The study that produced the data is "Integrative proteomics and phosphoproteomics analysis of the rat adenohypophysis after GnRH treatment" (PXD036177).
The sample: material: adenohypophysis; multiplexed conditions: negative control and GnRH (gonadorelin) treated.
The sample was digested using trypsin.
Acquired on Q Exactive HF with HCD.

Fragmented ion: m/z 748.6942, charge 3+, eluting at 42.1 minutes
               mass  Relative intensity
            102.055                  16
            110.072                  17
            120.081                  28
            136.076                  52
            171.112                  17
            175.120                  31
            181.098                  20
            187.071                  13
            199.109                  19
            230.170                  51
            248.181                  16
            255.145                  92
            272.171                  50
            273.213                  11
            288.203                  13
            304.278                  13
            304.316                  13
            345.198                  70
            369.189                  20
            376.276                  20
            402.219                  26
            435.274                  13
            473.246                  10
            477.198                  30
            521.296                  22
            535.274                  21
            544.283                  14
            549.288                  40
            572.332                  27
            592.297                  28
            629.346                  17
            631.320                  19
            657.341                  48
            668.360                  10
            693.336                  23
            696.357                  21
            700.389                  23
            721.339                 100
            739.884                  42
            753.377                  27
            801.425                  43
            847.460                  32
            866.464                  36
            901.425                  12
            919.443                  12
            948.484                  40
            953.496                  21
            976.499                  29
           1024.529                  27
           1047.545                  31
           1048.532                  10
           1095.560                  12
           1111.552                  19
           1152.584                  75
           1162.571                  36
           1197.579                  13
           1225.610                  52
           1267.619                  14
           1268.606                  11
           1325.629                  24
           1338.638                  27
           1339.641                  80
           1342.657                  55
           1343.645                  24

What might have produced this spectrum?
(tmt)-GTM(ox)GEPTYDAEFQHFLR
Assignment confidence: almost certain, 99%

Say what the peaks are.
ion	m/z
imm E	102.055
imm H	110.072
imm F	120.081
imm Y	136.076
y(1)	175.120
cleaved tag	230.170
y(2)	288.203
y(3)	435.274
int. PTYD	477.198
b(3)	535.274
y(4)	572.332
b(4)	592.297
b(5)-CH4SO	657.341
y(5)	700.389
b(5)	721.339
y(6)	847.460
b(7)-H2O	901.425
b(7)	919.443
y(7)	976.499
y(8)	1047.545
y(9)	1162.571
y(10)	1325.629

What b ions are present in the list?
b3, b4, b5 and b7.

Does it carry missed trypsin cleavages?
Zero missed sites.